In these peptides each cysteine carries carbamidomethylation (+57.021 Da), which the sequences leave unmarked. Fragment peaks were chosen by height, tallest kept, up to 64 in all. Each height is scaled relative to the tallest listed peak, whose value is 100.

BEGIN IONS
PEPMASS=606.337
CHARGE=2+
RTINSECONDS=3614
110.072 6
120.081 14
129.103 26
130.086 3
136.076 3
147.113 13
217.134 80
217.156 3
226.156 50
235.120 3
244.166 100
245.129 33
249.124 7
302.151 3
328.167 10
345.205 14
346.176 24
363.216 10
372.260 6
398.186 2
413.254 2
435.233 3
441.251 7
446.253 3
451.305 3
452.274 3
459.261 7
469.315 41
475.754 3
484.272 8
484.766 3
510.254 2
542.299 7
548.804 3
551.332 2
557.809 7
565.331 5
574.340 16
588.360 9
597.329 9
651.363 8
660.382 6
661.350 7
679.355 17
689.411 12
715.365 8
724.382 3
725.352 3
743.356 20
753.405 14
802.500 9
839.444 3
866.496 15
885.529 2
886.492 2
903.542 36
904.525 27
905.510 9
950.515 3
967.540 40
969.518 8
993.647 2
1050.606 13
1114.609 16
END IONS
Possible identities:
1) PFTLM[+15.9949]HPKPK (confidence 0.99)
Mods: oxidation on M5
Elemental formula: C57H90N14O13S
Calculated monoisotopic mass: 1210.6533 Da
Intensity explained: 85%
Bond coverage: 8 of 9
Source protein: Beta-arrestin-1 (ARRB1, P49407)
Taxon: Homo sapiens
Observed mass: 1210.659 Da
Residues the ladder does not order: M5-H6
Labelled peaks:
- y1+, 147.113
- y2+, 244.166
- y3+, 372.260
- y4+, 469.315
- y6+, 753.405
- y7+, 866.496
- y8+, 967.540
- y8++, 484.272
- y9+, 1114.609
- y9++, 557.809
- b2+, 245.129
- b3+, 346.176
- b4+, 459.261
- b6+, 743.356
- y1-H2O+, 129.103
- y1-NH3+, 130.086
- y2-H2O+, 226.156
- y4-H2O+, 451.305
- y6-CH4SO+, 689.411
- y7-CH4SO+, 802.500
- y8-CH4SO+, 903.542
- y8-NH3+, 950.515
- y8-CH4SO++, 452.274
- y9-CH4SO+, 1050.606
- y9-H2O++, 548.804
- b3-H2O+, 328.167
- b4-H2O+, 441.251
- b5-CH4SO+, 542.299
- b6-CH4SO+, 679.355
- b6-H2O+, 725.352
- b8-H2O++, 475.754
- a2+, 217.134
- a6+, 715.365
- parent-CH4SO++, 574.340
- parent-H2O++, 597.329
- int HP, 235.120
- int FT, 249.124
- int HPK, 363.216
- int LM[+15.9949]H, 398.186
- int M[+15.9949]HPK, 510.254
- immonium H, 110.072
- immonium F, 120.081

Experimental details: Organism: Homo sapiens. Ion dissociation was performed by HCD.